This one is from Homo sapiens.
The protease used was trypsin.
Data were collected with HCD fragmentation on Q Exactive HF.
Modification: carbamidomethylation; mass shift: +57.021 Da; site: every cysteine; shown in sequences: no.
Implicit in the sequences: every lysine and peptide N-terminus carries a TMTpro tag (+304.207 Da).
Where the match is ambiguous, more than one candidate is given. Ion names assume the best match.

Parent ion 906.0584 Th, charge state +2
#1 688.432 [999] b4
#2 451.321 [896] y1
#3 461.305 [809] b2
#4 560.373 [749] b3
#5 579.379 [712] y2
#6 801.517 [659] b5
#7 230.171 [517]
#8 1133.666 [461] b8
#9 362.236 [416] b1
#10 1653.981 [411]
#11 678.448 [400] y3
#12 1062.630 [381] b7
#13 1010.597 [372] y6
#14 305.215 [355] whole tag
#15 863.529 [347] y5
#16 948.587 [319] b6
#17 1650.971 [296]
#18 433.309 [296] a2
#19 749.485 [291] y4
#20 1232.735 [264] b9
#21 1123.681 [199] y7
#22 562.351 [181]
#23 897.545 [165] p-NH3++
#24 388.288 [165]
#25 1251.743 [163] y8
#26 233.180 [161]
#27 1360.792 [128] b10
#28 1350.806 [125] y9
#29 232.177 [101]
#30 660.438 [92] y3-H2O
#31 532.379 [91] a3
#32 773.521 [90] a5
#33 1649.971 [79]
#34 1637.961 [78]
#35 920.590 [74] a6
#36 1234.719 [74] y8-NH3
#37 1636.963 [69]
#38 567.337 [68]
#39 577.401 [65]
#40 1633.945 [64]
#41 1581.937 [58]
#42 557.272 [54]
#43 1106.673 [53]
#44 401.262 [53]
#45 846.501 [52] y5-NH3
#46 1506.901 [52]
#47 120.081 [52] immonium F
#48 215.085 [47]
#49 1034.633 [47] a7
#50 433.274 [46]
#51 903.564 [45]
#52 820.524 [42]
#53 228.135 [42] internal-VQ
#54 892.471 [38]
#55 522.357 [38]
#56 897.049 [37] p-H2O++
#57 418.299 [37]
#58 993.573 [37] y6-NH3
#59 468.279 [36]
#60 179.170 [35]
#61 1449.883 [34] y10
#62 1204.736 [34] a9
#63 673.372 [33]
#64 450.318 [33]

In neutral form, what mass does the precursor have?
Evaluating 2 × (m/z − 1.00728) gives 1810.102 Da.

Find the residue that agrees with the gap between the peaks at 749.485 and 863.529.
Between the peaks lies a gap of 114.044, matching asparagine (N), for which the residue mass is 114.043.

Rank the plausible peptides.
GVVQLFNAVQK
Estimated probability: 99%

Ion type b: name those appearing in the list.
b1, b2, b3, b4, b5, b6, b7, b8, b9 and b10.